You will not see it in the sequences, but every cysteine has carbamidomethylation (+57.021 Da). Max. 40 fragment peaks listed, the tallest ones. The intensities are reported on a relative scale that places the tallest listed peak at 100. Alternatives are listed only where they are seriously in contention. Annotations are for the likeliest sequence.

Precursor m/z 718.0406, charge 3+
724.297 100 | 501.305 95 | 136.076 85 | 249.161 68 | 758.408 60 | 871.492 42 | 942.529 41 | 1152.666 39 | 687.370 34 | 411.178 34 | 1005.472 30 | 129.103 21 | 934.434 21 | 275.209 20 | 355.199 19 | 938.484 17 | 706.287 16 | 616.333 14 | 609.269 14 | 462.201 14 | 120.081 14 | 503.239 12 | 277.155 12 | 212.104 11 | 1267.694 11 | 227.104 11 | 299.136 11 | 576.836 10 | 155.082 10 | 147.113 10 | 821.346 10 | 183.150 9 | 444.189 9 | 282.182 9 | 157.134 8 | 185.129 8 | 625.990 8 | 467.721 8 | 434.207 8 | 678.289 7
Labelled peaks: y4 at 501.305 | Y immonium at 136.076 | a2 at 249.161 | y7 at 758.408 | y8 at 871.492 | y9 at 942.529 | y11 at 1152.666 | y6 at 687.370 | y1-H2O at 129.103 | y2 at 275.209 | internal-PEK at 355.199 | y18++ at 938.484 | y5 at 616.333 | internal-PGGSYF at 609.269 | internal-PGGSY at 462.201 | F immonium at 120.081 | b2 at 277.155 | internal-PGG at 212.104 | y12 at 1267.694 | internal-PE at 227.104 | internal-PGGS at 299.136 | y11++ at 576.836 | internal-PG at 155.082 | y1 at 147.113 | internal-PLA at 282.182 | internal-LA-CO at 157.134 | internal-LA at 185.129 | y18+++ at 625.990
Peptide call: LYPGGSYFDPLALAADPEKK
Reliability: 0.99
Not ruled out: none
Mods: none
Molecular formula: C101H150N22O30
Theoretical neutral mass: 2151.0888 Da
Error: +5.2 ppm
Explained intensity: 73%
Cleavages seen: 11 of 19
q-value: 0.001
Measured neutral mass: 2151.100 Da

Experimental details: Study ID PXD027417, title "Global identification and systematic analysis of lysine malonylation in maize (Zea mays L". The sample is from Zea mays. Conditions of this sample: strain: Qingnong-11; material: young leaves; time: four-leaf stage; setting: greenhouse, 25 °C; extract: anti-malonyllysine antibody enrichment of tryptic peptides. Proteins were digested with trypsin. Data were collected with HCD fragmentation on Q Exactive Plus.